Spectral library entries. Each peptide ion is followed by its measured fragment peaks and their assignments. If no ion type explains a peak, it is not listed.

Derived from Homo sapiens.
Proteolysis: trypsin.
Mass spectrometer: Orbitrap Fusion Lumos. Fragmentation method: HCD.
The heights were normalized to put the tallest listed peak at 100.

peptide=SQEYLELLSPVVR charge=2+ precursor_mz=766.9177
136.076 38 (imm. Y) | 173.128 7 (int. LS-CO) | 175.119 37 (y1) |
185.092 7 (int. SP) | 197.128 10 (int. PV) | 199.071 11 (b2-NH3) |
201.123 13 (int. LS) | 215.139 10 (int. LE-CO) | 216.097 95 (b2) |
243.134 14 (int. LE) | 258.108 8 (int. QE) | 265.118 9 (int. EY-CO) |
284.160 7 (int. SPV) | 293.113 13 (int. EY) | 327.129 12 (b3-H2O) |
328.113 17 (b3-NH3) | 345.140 84 (b3) | 388.186 7 (int. EYL-H2O) |
406.197 9 (int. EYL) | 453.281 11 (y4-NH3) | 470.308 51 (y4) |
480.208 8 (a4) | 490.192 7 (b4-H2O) | 491.177 7 (b4-NH3) |
508.203 22 (b4) | 557.340 100 (y5) | 593.290 7 (a5) |
603.275 7 (b5-H2O) | 621.286 10 (b5) | 670.423 64 (y6) |
732.319 9 (b6-H2O) | 750.328 8 (b6) | 783.507 67 (y7) |
912.549 95 (y8) | 1025.633 56 (y9) | 1188.696 28 (y10) |
1317.737 20 (y11)
ID confidence: 99%

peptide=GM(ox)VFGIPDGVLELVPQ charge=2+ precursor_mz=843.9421
147.076 11 (y1) | 205.064 3 (b2) | 227.102 6 (y2-NH3) |
244.129 100 (y2) | 304.132 3 (b3) | 369.177 5 (int. PDGV) |
482.260 3 (int. PDGVL) | 557.307 6 (b6-CH4SO) | 593.311 5 (a6) |
611.303 8 (int. PDGVLE) | 621.306 7 (b6) | 989.475 3 (b10) |
1231.600 5 (b12) | 1344.684 3 (b13) | 1415.755 2 (a14) |
1443.753 2 (b14)
ID confidence: 99%